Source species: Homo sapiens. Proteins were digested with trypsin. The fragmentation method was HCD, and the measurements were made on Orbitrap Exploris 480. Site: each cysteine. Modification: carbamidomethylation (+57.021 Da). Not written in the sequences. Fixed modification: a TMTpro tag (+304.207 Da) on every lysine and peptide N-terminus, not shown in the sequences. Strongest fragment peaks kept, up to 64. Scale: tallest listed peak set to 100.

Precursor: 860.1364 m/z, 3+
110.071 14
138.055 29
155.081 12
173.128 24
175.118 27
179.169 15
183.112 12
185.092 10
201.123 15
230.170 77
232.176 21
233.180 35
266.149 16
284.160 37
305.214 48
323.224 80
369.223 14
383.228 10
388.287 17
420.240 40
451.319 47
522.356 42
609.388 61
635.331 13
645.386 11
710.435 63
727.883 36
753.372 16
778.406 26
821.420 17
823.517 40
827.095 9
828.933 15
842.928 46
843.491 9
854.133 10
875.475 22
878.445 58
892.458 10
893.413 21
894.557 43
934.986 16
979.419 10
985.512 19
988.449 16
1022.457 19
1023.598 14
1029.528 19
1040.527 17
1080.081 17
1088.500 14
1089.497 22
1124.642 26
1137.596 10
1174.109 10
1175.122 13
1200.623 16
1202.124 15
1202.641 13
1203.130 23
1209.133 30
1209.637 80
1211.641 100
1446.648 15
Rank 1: DSQEEEKTEALTSAK (99%)
Modified residues: only the fixed ones
Formula: C91[13C]21H187N21[15N]6O40
Calculated monoisotopic mass: 2577.3955 Da
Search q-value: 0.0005
Precursor neutral mass: 2577.387 Da
Peak assignments: whole tag (305.214), b1 (420.240), y1 (451.319), y2 (522.356), y3 (609.388), b3 (635.331), y4 (710.435), b7++ (727.883), b8++ (778.406), y5 (823.517), b9++ (842.928), y10++ (843.491), precursor-H2O+++ (854.133), b10++ (878.445), b5 (893.413), y6 (894.557), b11++ (934.986), b12++ (985.512), b6 (1022.457), y7 (1023.598), y14++ (1080.081), y8 (1124.642)